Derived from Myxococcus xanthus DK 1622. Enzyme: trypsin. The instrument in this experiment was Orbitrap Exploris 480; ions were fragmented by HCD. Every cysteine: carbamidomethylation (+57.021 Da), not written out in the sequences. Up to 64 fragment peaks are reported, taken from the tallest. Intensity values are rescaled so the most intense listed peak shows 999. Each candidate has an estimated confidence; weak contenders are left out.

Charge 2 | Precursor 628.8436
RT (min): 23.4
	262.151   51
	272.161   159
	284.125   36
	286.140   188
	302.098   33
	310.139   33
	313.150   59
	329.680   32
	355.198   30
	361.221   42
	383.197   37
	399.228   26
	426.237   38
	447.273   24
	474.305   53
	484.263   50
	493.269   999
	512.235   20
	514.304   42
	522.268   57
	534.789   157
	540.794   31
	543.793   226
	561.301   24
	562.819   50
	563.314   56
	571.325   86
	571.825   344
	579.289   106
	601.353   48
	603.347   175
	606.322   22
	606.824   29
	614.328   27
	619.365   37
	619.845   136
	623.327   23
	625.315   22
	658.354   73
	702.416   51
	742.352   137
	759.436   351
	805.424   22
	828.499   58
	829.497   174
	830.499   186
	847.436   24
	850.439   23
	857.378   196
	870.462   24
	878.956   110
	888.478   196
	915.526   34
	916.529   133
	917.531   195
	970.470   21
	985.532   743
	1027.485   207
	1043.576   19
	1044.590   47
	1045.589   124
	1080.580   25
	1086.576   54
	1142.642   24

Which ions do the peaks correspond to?
262.151 -> y2+; 361.221 -> y3+; 474.305 -> y4+; 603.347 -> y5+; 702.416 -> y6+; 759.436 -> y7+; 888.478 -> y8+; 985.532 -> y9+; 493.269 -> y9++; 1086.576 -> y10+; 543.793 -> y10++; 272.161 -> b3+; 870.462 -> y8-H2O+; 484.263 -> y9-H2O++; 534.789 -> y10-H2O++; 619.845 -> prec-H2O++; 284.125 -> int(PEG); 512.235 -> int(PEGVE)

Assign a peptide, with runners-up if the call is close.
GLTPEGVEIVSR
Confidence in the match: very high
Probable second peptide in the scan: DIGLDYGPSYR [z=2] - 286.140 -> b3+; 399.228 -> b4+; 522.268 -> y4+; 579.289 -> y5+; 742.352 -> y6+; 857.378 -> y7+; 970.470 -> y8+; 1027.485 -> y9+